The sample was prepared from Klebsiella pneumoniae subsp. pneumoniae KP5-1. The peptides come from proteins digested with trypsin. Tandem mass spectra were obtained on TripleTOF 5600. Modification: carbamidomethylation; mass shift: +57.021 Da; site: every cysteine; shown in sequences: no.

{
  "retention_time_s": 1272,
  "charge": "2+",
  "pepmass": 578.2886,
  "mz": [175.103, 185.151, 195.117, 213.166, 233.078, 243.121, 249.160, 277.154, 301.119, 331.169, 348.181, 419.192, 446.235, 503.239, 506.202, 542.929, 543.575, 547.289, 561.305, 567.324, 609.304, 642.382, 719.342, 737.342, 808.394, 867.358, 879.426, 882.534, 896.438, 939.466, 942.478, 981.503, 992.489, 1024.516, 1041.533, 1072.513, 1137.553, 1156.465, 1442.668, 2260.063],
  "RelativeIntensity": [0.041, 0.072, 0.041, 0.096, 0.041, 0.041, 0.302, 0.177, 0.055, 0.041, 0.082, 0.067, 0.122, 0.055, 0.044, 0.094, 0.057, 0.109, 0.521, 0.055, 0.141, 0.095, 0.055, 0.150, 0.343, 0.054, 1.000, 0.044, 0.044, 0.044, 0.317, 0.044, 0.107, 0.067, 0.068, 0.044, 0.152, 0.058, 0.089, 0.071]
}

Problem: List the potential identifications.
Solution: YLAAQYGVDR
ID confidence: 99%

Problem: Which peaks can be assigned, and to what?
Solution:
249.16 → a2
277.15 → b2
348.18 → b3
446.24 → y4
547.29 → b5
609.30 → y5
719.34 → y6-H2O
737.34 → y6
808.39 → y7
879.43 → y8
981.50 → b9
992.49 → y9